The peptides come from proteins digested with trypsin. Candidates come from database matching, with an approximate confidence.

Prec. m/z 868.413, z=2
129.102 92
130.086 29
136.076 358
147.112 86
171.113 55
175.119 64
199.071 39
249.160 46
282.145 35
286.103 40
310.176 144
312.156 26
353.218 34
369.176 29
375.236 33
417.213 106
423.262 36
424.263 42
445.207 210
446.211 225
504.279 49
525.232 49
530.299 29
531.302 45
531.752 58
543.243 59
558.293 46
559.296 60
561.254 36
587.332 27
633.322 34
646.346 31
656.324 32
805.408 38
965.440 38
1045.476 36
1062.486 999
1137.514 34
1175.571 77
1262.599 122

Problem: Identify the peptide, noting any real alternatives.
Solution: LGSSESLPC(+57.02)TAEELSR
Reliability: firm

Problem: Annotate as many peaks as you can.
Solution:
- 1062.49: y9
- 1262.60: y11
- 1175.57: y10
- 175.12: y1
- 543.24: b6-H2O
- 531.75: y9²⁺
- 171.11: b2
- 504.28: y4
- 965.44: y8
- 805.41: y7
- 561.25: b6
- 633.32: y5
- 375.24: y3
- 656.32: b7-H2O

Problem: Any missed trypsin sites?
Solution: No.